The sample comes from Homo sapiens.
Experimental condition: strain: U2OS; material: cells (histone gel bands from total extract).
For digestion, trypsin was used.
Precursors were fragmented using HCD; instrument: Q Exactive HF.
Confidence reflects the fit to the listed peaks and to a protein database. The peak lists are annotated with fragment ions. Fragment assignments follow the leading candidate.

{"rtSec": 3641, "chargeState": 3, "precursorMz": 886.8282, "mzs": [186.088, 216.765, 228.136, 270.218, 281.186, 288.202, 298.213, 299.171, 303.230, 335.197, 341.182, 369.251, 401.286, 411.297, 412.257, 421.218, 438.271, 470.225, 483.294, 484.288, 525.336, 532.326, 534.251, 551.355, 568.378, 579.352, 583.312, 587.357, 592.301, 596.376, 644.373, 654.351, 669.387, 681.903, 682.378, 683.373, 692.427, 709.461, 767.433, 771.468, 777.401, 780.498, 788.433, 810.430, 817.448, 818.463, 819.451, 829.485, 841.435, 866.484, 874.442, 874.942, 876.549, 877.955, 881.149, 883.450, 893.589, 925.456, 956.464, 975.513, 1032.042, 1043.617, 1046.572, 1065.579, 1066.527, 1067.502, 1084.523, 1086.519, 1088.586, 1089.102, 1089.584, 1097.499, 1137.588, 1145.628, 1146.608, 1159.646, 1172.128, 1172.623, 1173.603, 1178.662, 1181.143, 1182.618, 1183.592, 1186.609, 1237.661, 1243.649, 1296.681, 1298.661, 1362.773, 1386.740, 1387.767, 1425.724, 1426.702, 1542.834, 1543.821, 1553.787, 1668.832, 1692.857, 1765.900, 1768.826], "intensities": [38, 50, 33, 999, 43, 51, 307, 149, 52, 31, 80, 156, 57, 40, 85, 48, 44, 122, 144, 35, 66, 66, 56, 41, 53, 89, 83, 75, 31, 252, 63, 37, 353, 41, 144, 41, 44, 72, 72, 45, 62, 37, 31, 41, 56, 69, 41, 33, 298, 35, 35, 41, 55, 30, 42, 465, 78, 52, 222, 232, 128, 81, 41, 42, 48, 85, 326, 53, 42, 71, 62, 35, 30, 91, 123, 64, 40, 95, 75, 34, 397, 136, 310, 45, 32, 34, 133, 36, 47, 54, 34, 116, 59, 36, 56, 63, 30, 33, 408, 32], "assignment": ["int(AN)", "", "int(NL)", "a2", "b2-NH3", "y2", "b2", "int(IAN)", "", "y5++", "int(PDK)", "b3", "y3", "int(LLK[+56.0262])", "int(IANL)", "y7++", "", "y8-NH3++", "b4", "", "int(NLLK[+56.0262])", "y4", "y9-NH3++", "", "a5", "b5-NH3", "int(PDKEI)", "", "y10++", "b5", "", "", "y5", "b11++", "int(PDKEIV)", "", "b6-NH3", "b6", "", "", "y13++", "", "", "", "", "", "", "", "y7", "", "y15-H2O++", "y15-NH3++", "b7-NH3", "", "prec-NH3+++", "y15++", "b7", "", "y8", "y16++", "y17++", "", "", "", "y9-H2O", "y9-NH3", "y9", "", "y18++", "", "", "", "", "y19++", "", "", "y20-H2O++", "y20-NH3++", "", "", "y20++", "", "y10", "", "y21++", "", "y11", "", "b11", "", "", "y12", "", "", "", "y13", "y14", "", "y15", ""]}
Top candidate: K[+56.0262]IANLLK[+56.0262]PDKEIVQDGDHMIIR
ID confidence: very likely
Next best: none close
Calculated monoisotopic mass: 2657.4575 Da; Species: Homo sapiens; Precursor neutral mass: 2657.463 Da